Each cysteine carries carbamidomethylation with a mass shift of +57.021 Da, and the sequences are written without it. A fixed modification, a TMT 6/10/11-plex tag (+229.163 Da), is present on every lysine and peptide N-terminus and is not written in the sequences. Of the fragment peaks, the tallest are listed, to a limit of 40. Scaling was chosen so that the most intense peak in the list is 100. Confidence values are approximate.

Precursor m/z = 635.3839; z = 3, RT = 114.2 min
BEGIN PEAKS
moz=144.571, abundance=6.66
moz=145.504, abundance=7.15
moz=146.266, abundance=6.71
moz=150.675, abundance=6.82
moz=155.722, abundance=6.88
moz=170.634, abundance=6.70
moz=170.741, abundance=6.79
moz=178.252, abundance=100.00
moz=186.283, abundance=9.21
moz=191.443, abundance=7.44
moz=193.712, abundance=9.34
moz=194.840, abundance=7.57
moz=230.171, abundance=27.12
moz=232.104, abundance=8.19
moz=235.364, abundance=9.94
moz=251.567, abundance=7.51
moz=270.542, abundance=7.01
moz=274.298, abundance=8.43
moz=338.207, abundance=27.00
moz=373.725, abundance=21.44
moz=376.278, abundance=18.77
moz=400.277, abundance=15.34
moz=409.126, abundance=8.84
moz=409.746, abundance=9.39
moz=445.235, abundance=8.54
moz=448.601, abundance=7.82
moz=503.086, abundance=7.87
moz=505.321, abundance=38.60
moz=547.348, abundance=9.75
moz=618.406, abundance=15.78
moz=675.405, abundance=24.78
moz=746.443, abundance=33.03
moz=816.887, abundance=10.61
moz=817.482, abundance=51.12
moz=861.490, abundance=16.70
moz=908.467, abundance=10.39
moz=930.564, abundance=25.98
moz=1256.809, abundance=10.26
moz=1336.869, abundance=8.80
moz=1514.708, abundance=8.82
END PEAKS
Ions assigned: y1+ +K at 376.278, y2+ +E at 505.321, y3+ +L at 618.406, y5+ +NE at 861.490, b2+ +AV at 400.277, b3+ +F at 547.348, b4+ +Q at 675.405, b5+ +A at 746.443, b6+ +A at 817.482, b7+ +L at 930.564, tag ion at 230.171
Peptide call: AVFQAALINELEK [secure, 99%]
Monoisotopic mass: 1903.1184 Da
Intensity explained: 43%
Organism: Desulfitobacterium hafniense
Observed mass: 1903.130 Da
Stretches of unproven order: A1-V2, N9-E10

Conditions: Origin (species): Desulfitobacterium hafniense DCB-2. The sample: strain: DCB-2; material: cells; extract: OFF-Gel peptide fraction; fraction: 03. Enzyme used for proteolysis: trypsin. Peptides were fragmented with HCD and the spectra were recorded on Orbitrap Fusion Lumos.